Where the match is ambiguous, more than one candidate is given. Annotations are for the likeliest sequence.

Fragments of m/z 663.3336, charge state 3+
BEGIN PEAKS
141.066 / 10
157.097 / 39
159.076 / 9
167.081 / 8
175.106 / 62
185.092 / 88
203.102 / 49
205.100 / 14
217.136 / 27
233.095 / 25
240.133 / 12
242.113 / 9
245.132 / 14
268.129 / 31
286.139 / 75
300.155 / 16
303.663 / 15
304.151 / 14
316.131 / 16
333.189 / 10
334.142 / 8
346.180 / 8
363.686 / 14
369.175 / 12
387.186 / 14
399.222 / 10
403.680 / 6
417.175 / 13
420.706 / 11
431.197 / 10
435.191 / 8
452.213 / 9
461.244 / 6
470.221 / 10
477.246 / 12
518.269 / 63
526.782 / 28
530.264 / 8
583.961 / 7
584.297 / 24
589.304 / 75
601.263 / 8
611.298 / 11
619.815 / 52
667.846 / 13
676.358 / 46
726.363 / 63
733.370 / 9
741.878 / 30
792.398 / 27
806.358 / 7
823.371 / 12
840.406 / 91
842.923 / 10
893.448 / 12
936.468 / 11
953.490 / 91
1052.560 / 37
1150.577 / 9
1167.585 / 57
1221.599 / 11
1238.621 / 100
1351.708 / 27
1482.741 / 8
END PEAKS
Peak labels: internal-SA-H2O = 141.07, internal-SA = 159.08, a2+ = 175.11, b2-H2O+ = 185.09, b2+ = 203.10, internal-TM-CO = 205.10, internal-MI-CO = 217.14, internal-TM = 233.10, internal-MI = 245.13, b3-H2O+ = 286.14, internal-IAD = 300.16, b3+ = 304.15, internal-TTM-H2O = 316.13, y3+ = 333.19, internal-TTM = 334.14, internal-TMI = 346.18, y7++ = 363.69, b4-H2O+ = 387.19, internal-IADV = 399.22, y8++ = 420.71, internal-MIAD = 431.20, internal-TTTM = 435.19, y4+ = 461.24, y9++ = 477.25, y5+ = 518.27, y10++ = 526.78, y11++ = 584.30, y6+ = 589.30, y12-NH3++ = 611.30, y12++ = 619.82, y13-NH3++ = 667.85, y13++ = 676.36, y7+ = 726.36, y14-NH3++ = 733.37, y14++ = 741.88, y15++ = 792.40, y8+ = 840.41, y16++ = 842.92, y17++ = 893.45, y9-NH3+ = 936.47, y9+ = 953.49, y10+ = 1052.56, y11+ = 1167.59, y12-NH3+ = 1221.60, y12+ = 1238.62, y13+ = 1351.71, y14+ = 1482.74
ID: TTTTTMIADVLNHAGQSAR (high)
Elemental formula: C81H138N26O30S
Explained intensity: 87%
Bond coverage: 15 of 18
From protein: UDP-N-acetylmuramoylalanine--D-glutamate ligase (murD, Q8DVE3)
Position in protein: 124-142
Taxon: Streptococcus mutans
Neutral mass: 1986.979 Da

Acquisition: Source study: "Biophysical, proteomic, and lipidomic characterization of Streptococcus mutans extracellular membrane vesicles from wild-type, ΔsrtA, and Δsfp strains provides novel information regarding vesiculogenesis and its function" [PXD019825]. The sample originates from Streptococcus mutans serotype C. Experimental condition: material: cytoplasmic membrane; medium: Terleckyj defined medium; genotype: wild type. Protein digestion was performed with trypsin. The instrument used was Q Exactive HF.